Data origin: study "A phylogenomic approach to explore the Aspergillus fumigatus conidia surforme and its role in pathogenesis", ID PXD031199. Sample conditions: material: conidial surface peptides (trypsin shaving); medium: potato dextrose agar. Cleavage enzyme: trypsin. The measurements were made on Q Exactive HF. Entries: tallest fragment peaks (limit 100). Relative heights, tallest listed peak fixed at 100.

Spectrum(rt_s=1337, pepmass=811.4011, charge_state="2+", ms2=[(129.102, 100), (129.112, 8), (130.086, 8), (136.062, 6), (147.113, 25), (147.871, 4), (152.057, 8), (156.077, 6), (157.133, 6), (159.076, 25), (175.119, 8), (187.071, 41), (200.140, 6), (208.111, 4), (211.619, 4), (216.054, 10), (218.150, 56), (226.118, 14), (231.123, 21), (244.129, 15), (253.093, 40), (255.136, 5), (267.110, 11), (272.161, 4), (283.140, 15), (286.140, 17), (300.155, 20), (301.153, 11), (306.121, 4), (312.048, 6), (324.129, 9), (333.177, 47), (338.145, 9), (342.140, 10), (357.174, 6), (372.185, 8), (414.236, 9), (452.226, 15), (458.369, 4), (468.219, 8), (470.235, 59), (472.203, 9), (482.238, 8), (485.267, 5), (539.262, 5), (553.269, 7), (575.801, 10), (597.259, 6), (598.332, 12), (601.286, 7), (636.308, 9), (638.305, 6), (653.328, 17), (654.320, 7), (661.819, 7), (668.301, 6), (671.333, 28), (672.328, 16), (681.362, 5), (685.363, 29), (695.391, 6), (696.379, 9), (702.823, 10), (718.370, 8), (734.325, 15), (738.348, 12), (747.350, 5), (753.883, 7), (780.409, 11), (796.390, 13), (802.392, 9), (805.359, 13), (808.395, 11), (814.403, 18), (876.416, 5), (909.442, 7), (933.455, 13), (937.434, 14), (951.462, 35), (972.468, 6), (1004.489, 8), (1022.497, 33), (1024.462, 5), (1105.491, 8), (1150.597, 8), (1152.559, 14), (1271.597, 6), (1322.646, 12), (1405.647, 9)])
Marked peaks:
147.113  y1
218.150  y2
333.177  y3
470.235  y4
598.332  y5
685.363  y6
814.403  y7
951.462  y8
1022.497  y9
1150.597  y10
575.801  y10²⁺
1322.646  y12
661.819  y12²⁺
718.370  y13²⁺
753.883  y14²⁺
187.071  b2
300.155  b3
357.174  b4
472.203  b5
671.333  b7
808.395  b8
937.434  b9
1024.462  b10
1152.559  b11
702.823  b13²⁺
738.348  b14²⁺
129.102  y1-H2O
130.086  y1-NH3
200.140  y2-H2O
452.226  y4-H2O
796.390  y7-H2O
933.455  y8-H2O
1004.489  y9-H2O
653.328  b7-H2O
1271.597  b12-H2O
636.308  b12-H2O²⁺
159.076  a2
272.161  a3
909.442  a9
802.392  precursor-H2O²⁺
244.129  internal DK
253.093  internal HD
267.110  internal HE
286.140  internal LGD
324.129  internal HDA
338.145  internal AHE
372.185  internal GDKA
414.236  internal LGDK
468.219  internal SKHD
482.238  internal HESK
Candidates: {"DALGDKAHESKHDAK": "99%"}
Molecular formula: C67H108N22O25 | Calculated mass: 1620.7856 Da | Error: +1.3 ppm | Bonds covered: 14 of 14 | Protein match: Glucose-repressible gene protein (ALT_7230, A0AAN5YLY5) | Precursor neutral mass: 1620.788 Da | Order not shown by the fragments: none